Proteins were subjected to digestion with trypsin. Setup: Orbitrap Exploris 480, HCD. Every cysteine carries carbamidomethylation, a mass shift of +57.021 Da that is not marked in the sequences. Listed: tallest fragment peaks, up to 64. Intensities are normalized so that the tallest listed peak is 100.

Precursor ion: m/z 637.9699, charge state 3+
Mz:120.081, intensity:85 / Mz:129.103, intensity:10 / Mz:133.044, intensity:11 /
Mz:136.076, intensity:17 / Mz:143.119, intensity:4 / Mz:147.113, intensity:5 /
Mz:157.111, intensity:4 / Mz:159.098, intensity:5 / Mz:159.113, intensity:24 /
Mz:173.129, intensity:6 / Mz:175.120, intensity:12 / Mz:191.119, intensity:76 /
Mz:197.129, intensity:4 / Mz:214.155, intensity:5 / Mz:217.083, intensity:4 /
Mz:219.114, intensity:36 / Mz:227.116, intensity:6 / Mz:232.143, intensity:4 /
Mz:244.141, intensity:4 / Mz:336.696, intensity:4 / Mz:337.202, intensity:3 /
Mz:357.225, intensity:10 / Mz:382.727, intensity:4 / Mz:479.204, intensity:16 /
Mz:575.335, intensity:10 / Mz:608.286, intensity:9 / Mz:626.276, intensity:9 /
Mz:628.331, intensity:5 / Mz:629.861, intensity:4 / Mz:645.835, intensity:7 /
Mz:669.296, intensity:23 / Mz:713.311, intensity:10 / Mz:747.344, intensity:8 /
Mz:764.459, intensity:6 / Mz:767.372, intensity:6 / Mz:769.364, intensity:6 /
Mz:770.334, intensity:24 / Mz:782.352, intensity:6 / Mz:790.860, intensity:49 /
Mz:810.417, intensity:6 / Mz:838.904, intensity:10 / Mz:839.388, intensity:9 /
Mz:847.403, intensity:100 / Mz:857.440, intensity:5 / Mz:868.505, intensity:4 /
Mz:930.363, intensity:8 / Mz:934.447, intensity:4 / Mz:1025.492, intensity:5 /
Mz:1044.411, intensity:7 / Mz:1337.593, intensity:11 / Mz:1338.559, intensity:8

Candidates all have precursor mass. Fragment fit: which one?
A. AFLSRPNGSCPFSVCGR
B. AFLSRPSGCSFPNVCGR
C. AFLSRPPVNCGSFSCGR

Candidate C: AFLSRPPVNCGSFSCGR. b and y ions that find a matching peak: 10 for A, 10 for B and 17 for C.

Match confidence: 99%
Labelled peaks:
175.12  y(1)
232.14  y(2)
479.20  y(4)
626.28  y(5)
713.31  y(6)
770.33  y(7)
930.36  y(8)
1044.41  y(9)
1337.59  y(12)
669.30  y(12)++
747.34  y(13)++
790.86  y(14)++
847.40  y(15)++
219.11  b(2)
575.34  b(5)
336.70  b(6)++
868.51  b(8)
157.11  y(1)-H2O
782.35  y(14)-NH3++
838.90  y(15)-NH3++
191.12  a(2)
197.13  PV internal
244.14  SR internal
357.23  LSR internal
120.08  Imm-F
133.04  Imm-C(cam)